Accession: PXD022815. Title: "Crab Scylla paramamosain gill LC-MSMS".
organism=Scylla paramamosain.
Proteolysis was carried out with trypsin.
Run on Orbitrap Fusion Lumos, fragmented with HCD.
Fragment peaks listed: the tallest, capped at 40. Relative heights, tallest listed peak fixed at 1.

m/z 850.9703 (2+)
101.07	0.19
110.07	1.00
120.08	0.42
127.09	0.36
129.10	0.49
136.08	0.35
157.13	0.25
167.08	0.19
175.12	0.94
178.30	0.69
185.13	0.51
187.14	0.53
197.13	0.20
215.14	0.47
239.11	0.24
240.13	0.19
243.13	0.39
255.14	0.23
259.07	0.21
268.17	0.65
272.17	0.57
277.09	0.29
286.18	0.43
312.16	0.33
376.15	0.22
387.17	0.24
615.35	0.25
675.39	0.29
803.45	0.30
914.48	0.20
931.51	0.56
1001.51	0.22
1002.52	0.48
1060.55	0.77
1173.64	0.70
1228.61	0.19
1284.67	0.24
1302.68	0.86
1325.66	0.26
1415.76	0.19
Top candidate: LATIELEQQFQKPR - very high
Modified residues: none
Precursor error: +0.2 ppm
Explained intensity: 56%
Backbone bonds with an ion: 9 of 13
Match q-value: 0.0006
From protein: Collagen IV NC1 domain-containing protein (O3P69_006572, A0AAW0U336)
Residues: 105-118
Organism: Scylla paramamosain
Termini: one end was not made by the enzyme
Stretches of unproven order: L1-A2, E5-L6, F10-K12
Marked peaks: y1 (175.12) | y2 (272.17) | y5 (675.39) | y6 (803.45) | y7 (931.51) | y8 (1060.55) | y10 (1302.68) | y11 (1415.76) | b2 (185.13) | b3 (286.18) | y2-17 (255.14) | y7-17 (914.48) | b3-18 (268.17) | a2 (157.13) | internal TI-28 (187.14) | internal TI-18 (197.13) | internal TI (215.14) | internal IE (243.13) | immonium Q (101.07) | immonium F (120.08)